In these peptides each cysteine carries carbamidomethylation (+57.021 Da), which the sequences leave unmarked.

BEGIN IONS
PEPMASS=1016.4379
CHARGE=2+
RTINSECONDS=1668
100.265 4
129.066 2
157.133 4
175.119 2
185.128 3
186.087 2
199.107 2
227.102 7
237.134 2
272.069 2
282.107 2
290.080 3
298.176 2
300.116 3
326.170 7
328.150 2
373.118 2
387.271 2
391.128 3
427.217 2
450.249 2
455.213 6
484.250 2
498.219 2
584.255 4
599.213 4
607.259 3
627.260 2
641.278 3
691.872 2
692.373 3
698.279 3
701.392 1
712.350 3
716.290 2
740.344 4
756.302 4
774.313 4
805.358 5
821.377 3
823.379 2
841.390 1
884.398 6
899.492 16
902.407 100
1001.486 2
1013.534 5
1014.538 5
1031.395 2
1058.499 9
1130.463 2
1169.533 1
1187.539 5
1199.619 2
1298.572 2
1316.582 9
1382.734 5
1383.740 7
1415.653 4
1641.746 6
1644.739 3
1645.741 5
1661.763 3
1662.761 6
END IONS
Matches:
* ECTPEVEEGVPPTSDEEK: 0.99
Mods: only the fixed ones | Calculated mass: 2030.8626 Da | Bonds covered: 10 of 17 | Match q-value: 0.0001 | Observed mass: 2030.861 Da
Assignments:
607.259 y5
805.358 y7
902.407 y8
1001.486 y9
1058.499 y10
1187.539 y11
1316.582 y12
1415.653 y13
1641.746 y15
821.377 y15++
290.080 b2
391.128 b3
716.290 b6
1031.395 b9
1130.463 b10
884.398 y8-H2O
1169.533 y11-H2O
1298.572 y12-H2O
272.069 b2-H2O
373.118 b3-H2O
599.213 b5-H2O
698.279 b6-H2O
199.107 int TP
227.102 int PE
326.170 int PEV
328.150 int TPE
427.217 int TPEV
455.213 int PEVE
498.219 int PPTSD
584.255 int PEVEE
627.260 int PPTSDE
641.278 int PEVEEG

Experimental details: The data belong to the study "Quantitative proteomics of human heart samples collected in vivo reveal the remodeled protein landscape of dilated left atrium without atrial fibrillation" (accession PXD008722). The sample derives from Homo sapiens. Recorded for this sample: material: right atrium biopsy; clinical group: mitral valve regurgitation; fraction: 4. Protein cleavage by trypsin. Acquisition details: instrument Q Exactive, fragmentation HCD.